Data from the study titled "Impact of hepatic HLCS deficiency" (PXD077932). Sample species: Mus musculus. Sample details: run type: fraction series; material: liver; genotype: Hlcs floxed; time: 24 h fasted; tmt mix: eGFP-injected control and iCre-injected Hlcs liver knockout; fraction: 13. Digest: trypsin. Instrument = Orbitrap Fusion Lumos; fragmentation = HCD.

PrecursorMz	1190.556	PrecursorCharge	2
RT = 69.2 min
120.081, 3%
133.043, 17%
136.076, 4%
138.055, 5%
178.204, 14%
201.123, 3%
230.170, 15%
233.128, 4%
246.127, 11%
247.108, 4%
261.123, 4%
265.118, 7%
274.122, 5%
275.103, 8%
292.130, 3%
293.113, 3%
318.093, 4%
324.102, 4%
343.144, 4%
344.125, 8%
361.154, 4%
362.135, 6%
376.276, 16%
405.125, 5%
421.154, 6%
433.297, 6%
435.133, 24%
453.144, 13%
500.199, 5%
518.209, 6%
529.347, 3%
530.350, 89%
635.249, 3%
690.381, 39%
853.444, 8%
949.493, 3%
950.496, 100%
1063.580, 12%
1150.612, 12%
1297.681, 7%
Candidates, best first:
1. EYC(cam)ISSDDLFSLPYC(cam)PGK(tmt): 99%
Modifications: carbamidomethylation on C3, carbamidomethylation on C15 and a TMT 6/10/11-plex tag on K18; Molecular formula: C103[13C]4H159N22[15N]O34S2; Calculated mass: 2379.0966 Da; Explained intensity: 90%; Organism: Mus musculus; Measured neutral mass: 2379.097 Da; Order not shown by the fragments: E1-Y2, I4-L9
Annotated peaks: immonium F 120.08, immonium C(cam) 133.04, immonium Y 136.08, IS internal 201.12, intact tag 230.17, PY-CO internal 233.13, C(cam)I-CO internal 246.13, PY internal 261.12, a2 265.12, C(cam)I internal 274.12, b2-H2O 275.10, b2 293.11, SDD internal 318.09, YC(cam) internal 324.10, C(cam)IS-H2O internal 343.14, C(cam)IS internal 361.15, y1 376.28, SSDD internal 405.13, PYC(cam) internal 421.15, y2 433.30, b3-H2O 435.13, b3 453.14, PYC(cam)P internal 518.21, y3 530.35, b5-H2O 635.25, y4 690.38, y5 853.44, y6 950.50, y7 1063.58, y8 1150.61, y9 1297.68